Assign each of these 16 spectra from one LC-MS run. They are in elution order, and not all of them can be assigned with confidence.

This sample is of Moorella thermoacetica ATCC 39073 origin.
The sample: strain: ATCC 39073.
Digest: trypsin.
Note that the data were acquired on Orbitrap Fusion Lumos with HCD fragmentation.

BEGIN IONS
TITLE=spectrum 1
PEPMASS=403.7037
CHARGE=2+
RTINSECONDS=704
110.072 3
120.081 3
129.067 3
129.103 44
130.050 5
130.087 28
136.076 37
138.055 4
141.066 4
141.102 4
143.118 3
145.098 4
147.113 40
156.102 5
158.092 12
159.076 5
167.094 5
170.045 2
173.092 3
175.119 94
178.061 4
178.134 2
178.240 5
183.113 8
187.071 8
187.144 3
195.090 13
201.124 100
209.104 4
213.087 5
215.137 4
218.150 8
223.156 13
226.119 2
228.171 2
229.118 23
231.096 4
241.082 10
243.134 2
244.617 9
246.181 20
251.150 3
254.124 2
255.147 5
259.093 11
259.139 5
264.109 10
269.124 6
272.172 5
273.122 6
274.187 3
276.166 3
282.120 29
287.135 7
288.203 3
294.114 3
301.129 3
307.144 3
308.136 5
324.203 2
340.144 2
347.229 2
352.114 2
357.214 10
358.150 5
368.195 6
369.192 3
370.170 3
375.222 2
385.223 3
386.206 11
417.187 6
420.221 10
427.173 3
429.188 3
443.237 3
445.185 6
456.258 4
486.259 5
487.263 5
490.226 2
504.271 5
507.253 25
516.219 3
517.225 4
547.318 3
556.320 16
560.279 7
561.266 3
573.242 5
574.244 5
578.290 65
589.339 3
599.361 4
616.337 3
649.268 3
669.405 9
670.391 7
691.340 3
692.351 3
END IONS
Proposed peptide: DIASGSTR, fair, 80%; or other, speculative, 20%
Peak assignments: {"a(2)": 201.124, "y(1)": 175.119, "y(6)": 578.290, "y(5)": 507.253, "b(2)": 229.118, "y(1)-NH3": 158.092, "y(4)": 420.221, "y(6)-H2O": 560.279, "y(2)-NH3": 259.139, "y(6)-NH3": 561.266, "y(2)": 276.166, "y(5)-NH3": 490.226}
Probable co-eluting peptide: SGHYAGEEEVK (3+, m/z 402.52): y(1) 147.113, y(2) 246.181, b(3) 282.120, y(3) 375.222, b(4) 445.185, b(5) 516.219, b(6) 573.242

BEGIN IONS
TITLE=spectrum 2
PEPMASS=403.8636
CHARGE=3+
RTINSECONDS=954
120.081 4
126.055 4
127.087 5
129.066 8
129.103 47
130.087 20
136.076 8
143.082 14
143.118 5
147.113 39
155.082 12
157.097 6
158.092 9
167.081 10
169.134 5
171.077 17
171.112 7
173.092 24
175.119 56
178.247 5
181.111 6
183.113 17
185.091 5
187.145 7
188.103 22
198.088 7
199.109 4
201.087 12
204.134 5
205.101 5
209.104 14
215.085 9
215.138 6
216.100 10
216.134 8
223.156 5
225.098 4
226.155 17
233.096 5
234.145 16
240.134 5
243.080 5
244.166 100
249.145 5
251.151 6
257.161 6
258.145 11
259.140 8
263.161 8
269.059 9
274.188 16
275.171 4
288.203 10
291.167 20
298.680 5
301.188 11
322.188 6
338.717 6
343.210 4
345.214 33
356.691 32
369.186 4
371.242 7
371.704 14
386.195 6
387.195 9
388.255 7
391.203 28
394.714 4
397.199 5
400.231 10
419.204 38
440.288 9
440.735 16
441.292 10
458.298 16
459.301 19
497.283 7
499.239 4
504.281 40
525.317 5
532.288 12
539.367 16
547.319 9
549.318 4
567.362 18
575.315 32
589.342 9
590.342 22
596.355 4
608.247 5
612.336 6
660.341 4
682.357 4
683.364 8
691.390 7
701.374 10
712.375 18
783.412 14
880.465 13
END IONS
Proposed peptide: SHWSTGGPGPAR, fair, 65%; or other, speculative, 35%
Peak assignments: {"y(1)": 175.119, "y(8)^2+": 356.691, "y(9)-H2O^2+": 391.203, "y(8)": 712.375, "y(4)": 400.231, "y(1)-NH3": 158.092, "y(5)": 497.283, "y(5)^2+": 249.145, "y(3)": 343.210, "b(2)": 225.098}
Probable co-eluting peptide: AEMPAHATEVR (3+, m/z 404.53): b(2) 201.087, y(2) 274.188, y(4) 504.281, y(5) 575.315, y(7) 783.412, y(8) 880.465

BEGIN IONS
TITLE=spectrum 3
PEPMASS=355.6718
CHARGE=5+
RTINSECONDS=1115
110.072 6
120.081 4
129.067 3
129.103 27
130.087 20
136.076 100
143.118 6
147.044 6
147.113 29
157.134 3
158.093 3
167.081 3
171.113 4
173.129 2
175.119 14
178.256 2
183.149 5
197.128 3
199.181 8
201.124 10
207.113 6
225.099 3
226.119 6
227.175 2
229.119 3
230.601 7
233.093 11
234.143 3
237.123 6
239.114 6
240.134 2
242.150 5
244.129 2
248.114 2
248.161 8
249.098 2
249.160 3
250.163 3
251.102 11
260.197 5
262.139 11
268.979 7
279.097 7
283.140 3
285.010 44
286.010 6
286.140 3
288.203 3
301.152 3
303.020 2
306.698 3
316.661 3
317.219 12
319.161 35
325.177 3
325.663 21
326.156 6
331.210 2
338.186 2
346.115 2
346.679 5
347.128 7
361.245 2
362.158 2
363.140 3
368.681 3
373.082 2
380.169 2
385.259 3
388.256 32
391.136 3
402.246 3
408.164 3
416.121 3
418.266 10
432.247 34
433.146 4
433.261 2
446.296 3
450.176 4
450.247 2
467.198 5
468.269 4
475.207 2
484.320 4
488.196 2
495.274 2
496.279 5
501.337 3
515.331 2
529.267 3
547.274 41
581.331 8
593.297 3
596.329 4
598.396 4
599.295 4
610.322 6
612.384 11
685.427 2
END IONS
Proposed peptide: unidentified

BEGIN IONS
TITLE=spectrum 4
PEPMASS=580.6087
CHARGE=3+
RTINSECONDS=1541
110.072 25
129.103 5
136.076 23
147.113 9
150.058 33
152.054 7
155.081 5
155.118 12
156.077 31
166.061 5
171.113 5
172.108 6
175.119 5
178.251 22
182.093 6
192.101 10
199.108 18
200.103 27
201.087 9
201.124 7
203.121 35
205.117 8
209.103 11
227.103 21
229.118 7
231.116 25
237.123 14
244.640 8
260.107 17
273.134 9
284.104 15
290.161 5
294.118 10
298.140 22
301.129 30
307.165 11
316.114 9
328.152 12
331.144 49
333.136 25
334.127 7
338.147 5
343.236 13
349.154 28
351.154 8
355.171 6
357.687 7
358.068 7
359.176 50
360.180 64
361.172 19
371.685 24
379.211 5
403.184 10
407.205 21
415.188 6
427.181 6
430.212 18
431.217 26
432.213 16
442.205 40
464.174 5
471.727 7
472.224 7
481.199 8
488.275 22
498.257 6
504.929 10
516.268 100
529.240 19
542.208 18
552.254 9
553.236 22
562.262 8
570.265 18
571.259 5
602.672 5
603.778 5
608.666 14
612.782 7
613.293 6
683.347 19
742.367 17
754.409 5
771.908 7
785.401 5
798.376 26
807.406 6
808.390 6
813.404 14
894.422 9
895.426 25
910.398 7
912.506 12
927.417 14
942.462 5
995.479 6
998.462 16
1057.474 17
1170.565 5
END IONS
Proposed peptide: unidentified

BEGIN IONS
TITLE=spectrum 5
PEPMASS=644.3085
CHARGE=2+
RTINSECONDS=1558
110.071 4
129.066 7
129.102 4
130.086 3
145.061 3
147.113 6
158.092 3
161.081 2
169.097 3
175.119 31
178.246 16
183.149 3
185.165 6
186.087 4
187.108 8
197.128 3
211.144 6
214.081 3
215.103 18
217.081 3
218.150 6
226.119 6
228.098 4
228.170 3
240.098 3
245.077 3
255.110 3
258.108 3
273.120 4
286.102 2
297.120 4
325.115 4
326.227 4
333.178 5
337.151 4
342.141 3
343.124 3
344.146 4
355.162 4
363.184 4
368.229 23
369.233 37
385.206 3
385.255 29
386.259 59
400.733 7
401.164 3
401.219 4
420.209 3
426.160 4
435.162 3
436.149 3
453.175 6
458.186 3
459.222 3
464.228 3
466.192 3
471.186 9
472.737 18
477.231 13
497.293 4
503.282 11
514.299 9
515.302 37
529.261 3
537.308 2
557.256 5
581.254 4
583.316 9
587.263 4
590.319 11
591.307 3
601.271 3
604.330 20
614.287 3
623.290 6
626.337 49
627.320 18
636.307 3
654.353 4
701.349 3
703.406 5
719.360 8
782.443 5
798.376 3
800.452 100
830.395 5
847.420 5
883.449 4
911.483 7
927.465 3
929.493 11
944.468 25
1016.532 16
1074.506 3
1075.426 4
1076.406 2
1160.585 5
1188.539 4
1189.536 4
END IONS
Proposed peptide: unidentified

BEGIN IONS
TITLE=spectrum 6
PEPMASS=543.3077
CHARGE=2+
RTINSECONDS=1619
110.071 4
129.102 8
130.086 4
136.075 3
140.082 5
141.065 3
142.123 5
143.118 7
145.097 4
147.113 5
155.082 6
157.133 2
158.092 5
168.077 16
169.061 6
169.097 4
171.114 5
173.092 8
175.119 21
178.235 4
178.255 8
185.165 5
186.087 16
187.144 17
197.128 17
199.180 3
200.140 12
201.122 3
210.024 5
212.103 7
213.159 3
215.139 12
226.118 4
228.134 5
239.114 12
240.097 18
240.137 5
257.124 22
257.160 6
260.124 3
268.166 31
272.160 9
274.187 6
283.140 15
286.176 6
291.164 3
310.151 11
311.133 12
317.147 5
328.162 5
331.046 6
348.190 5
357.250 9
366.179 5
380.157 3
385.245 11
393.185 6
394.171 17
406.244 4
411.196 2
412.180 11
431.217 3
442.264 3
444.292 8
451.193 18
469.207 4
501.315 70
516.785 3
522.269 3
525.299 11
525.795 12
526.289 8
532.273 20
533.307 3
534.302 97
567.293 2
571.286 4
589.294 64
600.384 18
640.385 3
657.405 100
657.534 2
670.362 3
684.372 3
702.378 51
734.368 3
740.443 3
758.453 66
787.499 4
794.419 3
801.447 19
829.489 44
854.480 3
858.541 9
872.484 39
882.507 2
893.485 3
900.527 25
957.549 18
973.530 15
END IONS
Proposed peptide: QGVVVRNDAK, fair, 70%; or other, speculative, 30%
Peak assignments: {"p-H2O^2+": 534.302, "y(8)": 900.527, "y(9)": 957.549, "b(2)-H2O": 168.077, "b(2)": 186.087, "y(2)-H2O": 200.140, "y(1)-H2O": 129.102, "b(2)-NH3": 169.061, "a(3)": 257.160, "y(1)": 147.113, "a(2)": 158.092, "y(1)-NH3": 130.086, "y(2)-NH3": 201.122}
Probable co-eluting peptide: ITAVLGPSGSGK (2+, m/z 543.81): b(2) 215.139, b(3) 286.176, y(3) 291.164, y(4) 348.190, b(4) 385.245, y(6) 532.273, y(7) 589.294, y(8) 702.378, y(9) 801.447, y(10) 872.484, y(11) 973.530

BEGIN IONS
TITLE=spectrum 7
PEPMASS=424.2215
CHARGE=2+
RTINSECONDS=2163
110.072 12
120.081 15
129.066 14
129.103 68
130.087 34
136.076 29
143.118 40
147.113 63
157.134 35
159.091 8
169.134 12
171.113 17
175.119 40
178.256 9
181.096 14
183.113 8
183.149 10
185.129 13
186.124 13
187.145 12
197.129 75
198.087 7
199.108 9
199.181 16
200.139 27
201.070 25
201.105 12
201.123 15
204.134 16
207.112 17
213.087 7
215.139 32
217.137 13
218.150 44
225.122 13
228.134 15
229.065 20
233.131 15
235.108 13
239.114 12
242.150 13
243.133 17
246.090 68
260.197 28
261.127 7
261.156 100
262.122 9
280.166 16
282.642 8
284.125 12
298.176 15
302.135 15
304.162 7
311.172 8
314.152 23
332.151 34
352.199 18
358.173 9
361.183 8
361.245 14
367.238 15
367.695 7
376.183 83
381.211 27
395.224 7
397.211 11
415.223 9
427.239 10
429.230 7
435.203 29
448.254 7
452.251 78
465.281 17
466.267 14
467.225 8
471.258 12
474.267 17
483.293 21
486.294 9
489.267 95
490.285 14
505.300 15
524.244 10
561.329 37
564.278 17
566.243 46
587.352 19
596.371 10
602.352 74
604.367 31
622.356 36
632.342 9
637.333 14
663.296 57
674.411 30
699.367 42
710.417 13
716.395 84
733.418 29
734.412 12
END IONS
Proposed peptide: MNIIDNK, fair, 70%; or other, speculative, 30%
Peak assignments: {"y(2)": 261.156, "y(4)": 489.267, "y(6)": 716.395, "y(3)": 376.183, "y(5)": 602.352, "y(1)-H2O": 129.103, "b(2)": 246.090, "y(1)": 147.113, "y(6)-NH3": 699.367, "y(1)-NH3": 130.087, "b(2)-NH3": 229.065, "y(4)-H2O": 471.258, "y(3)-H2O": 358.173}

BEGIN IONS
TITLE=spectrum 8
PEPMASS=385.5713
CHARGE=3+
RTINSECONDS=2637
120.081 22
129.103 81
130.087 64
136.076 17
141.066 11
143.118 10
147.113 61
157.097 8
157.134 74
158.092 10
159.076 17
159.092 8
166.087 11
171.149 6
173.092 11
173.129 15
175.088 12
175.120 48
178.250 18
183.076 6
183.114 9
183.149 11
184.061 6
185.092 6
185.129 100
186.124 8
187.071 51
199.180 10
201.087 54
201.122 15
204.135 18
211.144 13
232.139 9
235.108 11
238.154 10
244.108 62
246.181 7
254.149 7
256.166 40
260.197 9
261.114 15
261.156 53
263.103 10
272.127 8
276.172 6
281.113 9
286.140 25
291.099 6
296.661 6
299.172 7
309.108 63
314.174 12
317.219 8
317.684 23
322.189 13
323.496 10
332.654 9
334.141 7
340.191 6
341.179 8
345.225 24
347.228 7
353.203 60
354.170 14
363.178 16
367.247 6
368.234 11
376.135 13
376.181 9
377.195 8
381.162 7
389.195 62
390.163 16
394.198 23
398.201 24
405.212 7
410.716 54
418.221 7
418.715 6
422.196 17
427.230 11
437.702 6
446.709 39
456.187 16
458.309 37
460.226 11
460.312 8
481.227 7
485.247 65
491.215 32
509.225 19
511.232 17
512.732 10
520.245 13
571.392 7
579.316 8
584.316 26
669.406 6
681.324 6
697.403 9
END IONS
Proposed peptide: RGGVDVIIIGR, fair, 80%; or other, speculative, 20%
Peak assignments: {"b(5)": 485.247, "y(1)": 175.120, "y(4)": 458.309, "b(6)": 584.316, "y(3)": 345.225, "y(1)-NH3": 158.092, "y(2)": 232.139, "b(7)": 697.403, "y(5)": 571.392, "a(7)": 669.406}

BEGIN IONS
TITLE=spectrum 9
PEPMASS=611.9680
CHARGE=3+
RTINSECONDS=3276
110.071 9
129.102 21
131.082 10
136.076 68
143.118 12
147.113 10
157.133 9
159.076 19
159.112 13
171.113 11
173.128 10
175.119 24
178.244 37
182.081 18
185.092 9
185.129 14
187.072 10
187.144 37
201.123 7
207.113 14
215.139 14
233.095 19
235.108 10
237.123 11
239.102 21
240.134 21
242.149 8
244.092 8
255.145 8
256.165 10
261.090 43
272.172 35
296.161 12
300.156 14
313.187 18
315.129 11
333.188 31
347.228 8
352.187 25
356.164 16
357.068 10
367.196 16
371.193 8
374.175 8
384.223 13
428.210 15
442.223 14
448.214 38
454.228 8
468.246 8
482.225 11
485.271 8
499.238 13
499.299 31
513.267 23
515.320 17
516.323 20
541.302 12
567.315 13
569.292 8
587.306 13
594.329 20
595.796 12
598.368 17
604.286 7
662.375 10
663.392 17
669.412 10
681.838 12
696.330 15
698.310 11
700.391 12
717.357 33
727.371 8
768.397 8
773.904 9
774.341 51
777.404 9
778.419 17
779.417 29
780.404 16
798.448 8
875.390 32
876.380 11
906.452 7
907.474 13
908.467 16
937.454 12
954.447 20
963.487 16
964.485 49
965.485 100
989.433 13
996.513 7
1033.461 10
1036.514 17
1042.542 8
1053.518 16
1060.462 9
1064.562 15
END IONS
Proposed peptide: TLKDELTGTTYYDSAR, firm, 98%
Mods: none
Intensity explained: 20%
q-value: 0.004
Order not shown by the fragments: T1-L2, K3-E5, G8-T9, S14-A15
Peak assignments: {"imm Y": 136.076, "y(6)": 774.341, "y(4)": 448.214, "a(2)": 187.144, "y(7)": 875.390, "y(3)": 333.188, "y(1)": 175.119, "b(2)": 215.139, "b(5)": 587.306, "b(6)": 700.391, "y(9)": 1033.461, "b(10)-H2O": 1042.542, "b(5)-H2O": 569.292}

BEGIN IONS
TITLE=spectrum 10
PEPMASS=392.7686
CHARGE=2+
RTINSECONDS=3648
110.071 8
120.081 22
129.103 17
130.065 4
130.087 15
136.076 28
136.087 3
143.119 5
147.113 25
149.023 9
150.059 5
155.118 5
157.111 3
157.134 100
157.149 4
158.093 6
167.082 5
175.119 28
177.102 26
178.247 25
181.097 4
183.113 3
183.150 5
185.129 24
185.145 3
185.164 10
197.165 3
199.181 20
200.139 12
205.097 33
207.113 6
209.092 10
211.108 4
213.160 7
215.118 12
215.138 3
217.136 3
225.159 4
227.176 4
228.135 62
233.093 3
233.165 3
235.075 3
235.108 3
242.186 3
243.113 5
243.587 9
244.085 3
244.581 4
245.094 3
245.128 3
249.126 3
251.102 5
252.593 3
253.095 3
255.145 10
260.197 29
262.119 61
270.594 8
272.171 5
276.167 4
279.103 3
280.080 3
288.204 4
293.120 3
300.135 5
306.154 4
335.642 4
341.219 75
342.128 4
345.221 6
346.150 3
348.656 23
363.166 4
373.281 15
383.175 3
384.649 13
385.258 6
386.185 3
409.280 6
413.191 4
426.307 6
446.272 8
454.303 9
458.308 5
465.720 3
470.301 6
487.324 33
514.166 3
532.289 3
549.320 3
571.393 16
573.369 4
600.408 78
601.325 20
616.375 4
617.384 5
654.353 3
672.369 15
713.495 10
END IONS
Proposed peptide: ALINLIK, good, 95%
Mods: none
Intensity explained: 37%
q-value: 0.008
Order not shown by the fragments: none
Peak assignments: {"a(2)": 157.134, "y(5)": 600.408, "LIN internal": 341.219, "y(4)": 487.324, "y(2)": 260.197, "y(1)": 147.113, "b(2)": 185.129, "y(1)-H2O": 129.103, "y(1)-NH3": 130.087, "y(3)": 373.281, "y(6)": 713.495, "LINL internal": 454.303, "y(4)-NH3": 470.301, "y(2)-H2O": 242.186}

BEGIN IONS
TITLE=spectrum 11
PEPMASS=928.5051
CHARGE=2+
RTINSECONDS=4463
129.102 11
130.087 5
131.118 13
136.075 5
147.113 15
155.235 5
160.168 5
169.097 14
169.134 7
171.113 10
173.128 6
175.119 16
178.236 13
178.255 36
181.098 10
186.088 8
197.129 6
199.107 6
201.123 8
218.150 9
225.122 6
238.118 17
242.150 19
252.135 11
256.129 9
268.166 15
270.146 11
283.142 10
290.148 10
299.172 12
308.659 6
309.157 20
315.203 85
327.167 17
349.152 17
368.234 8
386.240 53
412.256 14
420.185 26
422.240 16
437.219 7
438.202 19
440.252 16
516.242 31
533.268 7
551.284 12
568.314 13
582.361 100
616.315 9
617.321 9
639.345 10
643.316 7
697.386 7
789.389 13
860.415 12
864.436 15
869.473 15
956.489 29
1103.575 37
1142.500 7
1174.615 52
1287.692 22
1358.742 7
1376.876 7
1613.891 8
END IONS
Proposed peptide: unidentified

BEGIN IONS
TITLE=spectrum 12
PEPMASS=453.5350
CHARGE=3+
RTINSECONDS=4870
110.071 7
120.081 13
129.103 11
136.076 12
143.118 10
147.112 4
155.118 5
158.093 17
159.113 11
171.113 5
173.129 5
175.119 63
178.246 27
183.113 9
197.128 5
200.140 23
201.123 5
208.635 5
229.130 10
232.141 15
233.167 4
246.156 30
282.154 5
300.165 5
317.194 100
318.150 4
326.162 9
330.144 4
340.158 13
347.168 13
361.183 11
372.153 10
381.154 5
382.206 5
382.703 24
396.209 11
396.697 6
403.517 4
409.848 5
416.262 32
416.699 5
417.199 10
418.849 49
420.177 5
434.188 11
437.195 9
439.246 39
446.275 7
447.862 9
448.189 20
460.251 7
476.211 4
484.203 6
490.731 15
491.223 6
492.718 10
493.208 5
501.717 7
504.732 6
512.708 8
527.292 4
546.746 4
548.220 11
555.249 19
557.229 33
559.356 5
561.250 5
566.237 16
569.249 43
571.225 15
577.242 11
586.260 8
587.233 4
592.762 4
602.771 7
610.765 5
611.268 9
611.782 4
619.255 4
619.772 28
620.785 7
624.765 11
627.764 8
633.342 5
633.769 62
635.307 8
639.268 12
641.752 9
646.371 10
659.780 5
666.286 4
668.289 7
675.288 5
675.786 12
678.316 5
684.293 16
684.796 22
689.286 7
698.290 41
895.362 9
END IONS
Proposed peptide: unidentified

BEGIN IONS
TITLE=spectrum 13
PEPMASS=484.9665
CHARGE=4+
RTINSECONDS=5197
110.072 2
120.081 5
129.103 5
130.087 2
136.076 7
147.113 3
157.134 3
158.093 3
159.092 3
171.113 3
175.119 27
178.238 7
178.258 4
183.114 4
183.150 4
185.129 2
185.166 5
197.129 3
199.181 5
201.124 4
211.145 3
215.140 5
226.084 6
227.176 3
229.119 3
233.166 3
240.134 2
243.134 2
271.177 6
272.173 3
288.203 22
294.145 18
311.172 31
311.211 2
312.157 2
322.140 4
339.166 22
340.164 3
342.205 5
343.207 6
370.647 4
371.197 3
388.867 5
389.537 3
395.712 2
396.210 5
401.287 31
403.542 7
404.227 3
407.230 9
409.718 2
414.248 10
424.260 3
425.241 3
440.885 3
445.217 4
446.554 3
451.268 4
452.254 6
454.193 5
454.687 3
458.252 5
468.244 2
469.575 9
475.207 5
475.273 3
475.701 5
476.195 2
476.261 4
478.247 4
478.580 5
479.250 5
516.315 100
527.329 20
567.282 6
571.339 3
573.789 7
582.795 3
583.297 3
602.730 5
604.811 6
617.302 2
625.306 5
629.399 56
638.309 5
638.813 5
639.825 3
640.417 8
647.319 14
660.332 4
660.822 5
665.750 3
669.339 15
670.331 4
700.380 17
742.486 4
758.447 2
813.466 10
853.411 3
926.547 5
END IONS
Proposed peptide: none found
Some peaks fit a peptide that may have been co-isolated: RFPGIELILAPAR (3+, m/z 484.96): y(1) 175.119, y(3) 343.207, y(4) 414.248, b(4) 458.252, y(5) 527.329, b(5) 571.339, y(6) 640.417, b(6) 700.380, b(7) 813.466, b(8) 926.547

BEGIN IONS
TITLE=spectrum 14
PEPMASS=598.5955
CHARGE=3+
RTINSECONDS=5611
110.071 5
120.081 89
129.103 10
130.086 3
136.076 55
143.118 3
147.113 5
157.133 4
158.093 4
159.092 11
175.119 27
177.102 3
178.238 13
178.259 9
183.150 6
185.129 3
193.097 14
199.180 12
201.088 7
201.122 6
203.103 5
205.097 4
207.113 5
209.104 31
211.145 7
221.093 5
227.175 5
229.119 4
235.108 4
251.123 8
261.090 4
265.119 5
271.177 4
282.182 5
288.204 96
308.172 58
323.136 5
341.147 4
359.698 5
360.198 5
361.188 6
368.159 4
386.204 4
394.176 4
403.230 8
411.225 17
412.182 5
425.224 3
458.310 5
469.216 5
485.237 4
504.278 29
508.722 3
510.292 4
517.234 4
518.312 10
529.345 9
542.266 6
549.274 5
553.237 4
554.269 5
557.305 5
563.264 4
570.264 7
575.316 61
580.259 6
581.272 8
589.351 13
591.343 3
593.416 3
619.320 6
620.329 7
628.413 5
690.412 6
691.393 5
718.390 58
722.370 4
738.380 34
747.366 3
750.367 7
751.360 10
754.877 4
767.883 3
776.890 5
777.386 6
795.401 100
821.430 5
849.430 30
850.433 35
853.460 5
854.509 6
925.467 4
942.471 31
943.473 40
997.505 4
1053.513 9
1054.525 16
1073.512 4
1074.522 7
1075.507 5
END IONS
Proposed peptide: none found

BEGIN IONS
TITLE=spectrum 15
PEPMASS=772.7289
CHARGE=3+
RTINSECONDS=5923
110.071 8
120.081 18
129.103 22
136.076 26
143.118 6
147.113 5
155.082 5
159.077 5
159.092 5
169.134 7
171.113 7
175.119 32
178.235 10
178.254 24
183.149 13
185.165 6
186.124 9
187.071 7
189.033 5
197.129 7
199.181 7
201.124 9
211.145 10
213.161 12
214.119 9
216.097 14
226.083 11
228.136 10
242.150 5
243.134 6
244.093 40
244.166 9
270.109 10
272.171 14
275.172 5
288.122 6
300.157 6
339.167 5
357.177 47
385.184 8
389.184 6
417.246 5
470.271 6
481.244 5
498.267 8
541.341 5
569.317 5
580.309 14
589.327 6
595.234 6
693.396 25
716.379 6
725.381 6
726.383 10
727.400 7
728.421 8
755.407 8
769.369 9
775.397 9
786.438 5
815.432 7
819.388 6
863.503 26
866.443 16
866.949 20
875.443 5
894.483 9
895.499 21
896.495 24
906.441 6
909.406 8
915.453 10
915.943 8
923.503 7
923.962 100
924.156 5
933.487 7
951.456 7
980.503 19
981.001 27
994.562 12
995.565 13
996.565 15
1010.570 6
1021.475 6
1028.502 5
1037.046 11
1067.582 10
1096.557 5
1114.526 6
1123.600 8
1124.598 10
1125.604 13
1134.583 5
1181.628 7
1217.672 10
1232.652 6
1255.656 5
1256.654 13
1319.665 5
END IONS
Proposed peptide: IKNEYLENMNGFGILYIER, good, 90%
Mods: none
Intensity explained: 16%
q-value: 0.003
Order not shown by the fragments: I1-M9, G13-I14, I17-E18
Peak assignments: {"y(1)": 175.119, "y(7)": 863.503, "imm Y": 136.076, "y(5)": 693.396, "imm F": 120.081, "y(4)": 580.309, "y(9)": 1067.582, "y(13)-H2O^2+": 769.369, "y(10)": 1181.628, "y(8)": 1010.570, "y(3)": 417.246}

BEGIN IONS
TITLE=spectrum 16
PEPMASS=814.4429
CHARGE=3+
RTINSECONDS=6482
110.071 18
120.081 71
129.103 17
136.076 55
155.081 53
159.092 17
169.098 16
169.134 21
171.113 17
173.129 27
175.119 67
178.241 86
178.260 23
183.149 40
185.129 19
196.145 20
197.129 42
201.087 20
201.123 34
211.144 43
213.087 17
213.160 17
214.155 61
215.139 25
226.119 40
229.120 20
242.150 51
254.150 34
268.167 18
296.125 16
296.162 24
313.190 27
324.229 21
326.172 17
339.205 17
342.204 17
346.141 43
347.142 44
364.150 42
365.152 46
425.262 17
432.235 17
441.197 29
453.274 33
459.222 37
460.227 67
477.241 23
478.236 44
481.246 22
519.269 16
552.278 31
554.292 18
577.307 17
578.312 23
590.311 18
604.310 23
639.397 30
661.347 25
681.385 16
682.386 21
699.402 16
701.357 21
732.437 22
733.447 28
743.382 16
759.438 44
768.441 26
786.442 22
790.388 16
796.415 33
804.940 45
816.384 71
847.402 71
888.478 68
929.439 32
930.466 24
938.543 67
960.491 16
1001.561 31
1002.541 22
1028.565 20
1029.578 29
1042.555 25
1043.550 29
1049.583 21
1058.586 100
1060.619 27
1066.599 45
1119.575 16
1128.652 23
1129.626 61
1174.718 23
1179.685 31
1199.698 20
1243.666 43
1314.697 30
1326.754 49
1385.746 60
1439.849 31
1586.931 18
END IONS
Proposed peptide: VTVAGLLTGQDLLAELGEAASWAR, good, 90%
Mods: none
Intensity explained: 10%
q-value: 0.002
Order not shown by the fragments: V1-T2, V3-E15, W22-A23
Peak assignments: {"y(8)": 847.402, "y(1)": 175.119, "b(2)": 201.123, "a(2)": 173.129, "y(6)": 661.347, "y(5)": 590.311, "y(3)": 432.235, "imm W": 159.092, "y(9)": 960.491, "y(4)": 519.269, "y(7)": 790.388}
Probable co-eluting peptide: QIAANAGLEGSVIVER (2+, m/z 813.95): b(2) 242.150, b(3) 313.190, y(7) 759.438, y(8) 888.478, y(9) 1001.561, y(10) 1058.586, y(11) 1129.626, y(12) 1243.666, y(13) 1314.697, y(14) 1385.746